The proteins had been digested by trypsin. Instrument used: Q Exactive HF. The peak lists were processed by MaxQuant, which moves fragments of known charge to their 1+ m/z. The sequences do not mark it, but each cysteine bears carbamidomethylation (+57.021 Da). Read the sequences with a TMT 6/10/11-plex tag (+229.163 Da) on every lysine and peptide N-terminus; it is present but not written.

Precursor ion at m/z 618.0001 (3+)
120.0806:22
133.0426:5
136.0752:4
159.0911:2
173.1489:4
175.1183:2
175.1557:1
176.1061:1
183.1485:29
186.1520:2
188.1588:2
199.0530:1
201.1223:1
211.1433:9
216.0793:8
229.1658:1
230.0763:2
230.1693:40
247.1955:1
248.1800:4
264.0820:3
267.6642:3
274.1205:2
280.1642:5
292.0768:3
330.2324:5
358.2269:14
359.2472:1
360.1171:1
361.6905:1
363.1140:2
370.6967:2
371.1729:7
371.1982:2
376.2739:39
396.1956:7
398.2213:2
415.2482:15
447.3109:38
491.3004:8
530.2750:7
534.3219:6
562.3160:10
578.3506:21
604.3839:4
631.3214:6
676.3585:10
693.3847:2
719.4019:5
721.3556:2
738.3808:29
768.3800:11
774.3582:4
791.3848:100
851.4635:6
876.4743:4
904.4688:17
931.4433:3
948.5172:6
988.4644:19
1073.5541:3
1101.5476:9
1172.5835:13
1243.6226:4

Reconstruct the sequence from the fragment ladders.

Precursor (3+) at m/z 618.0001: neutral mass 1850.978 Da.

y ladder from the C-terminus, baseline water + proton = 19.018:
y1 376.2739: +357.2561 = K(+229.16)
y2 447.3109: +71.0370 = A
y3 578.3506: +131.0397 = M
y4 738.3808: +160.0302 = C(+57.02)
y5 851.4635: +113.0827 = L/I
y6 948.5172: +97.0537 = P
Mass difference, last y ion to MH+: 903.47 = a gap (residues unknown)

b ions read from the N-terminal end; the starting point is a proton (1.007):
b1 358.2269: +357.2196 = Q with the terminal +229.16
b2 415.2482: +57.0213 = G
b3 562.3160: +147.0678 = F
b4 676.3585: +114.0425 = N
b5 791.3848: +115.0263 = D
b6 904.4688: +113.0840 = L/I

The peptide in the match is QGFNDLPICMAK, at 1850.979 Da by calculation. The masses do not tell L from I, so that choice is not read from the ladders.

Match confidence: secure, 99%
Ion assignments: b5 at 791.38, intact tag at 230.17, y1 at 376.27, y2 at 447.31, internal LP-CO at 183.15, y4 at 738.38, imm. F at 120.08, y3 at 578.35, b6 at 904.47, b2 at 415.25, b1 at 358.23, b4 at 676.36, b3 at 562.32, internal LP at 211.14, internal PIC at 371.17, y6 at 948.52, a3 at 534.32, y5 at 851.46, imm. C(cam) at 133.04, a1 at 330.23, a6 at 876.47, b5-NH3 at 774.36, internal CM-CO at 264.08, internal CM at 292.08, internal ND at 230.08, y4-NH3 at 721.36, internal IC at 274.12, b2-NH3 at 398.22, internal CMA at 363.11, y1-NH3 at 359.25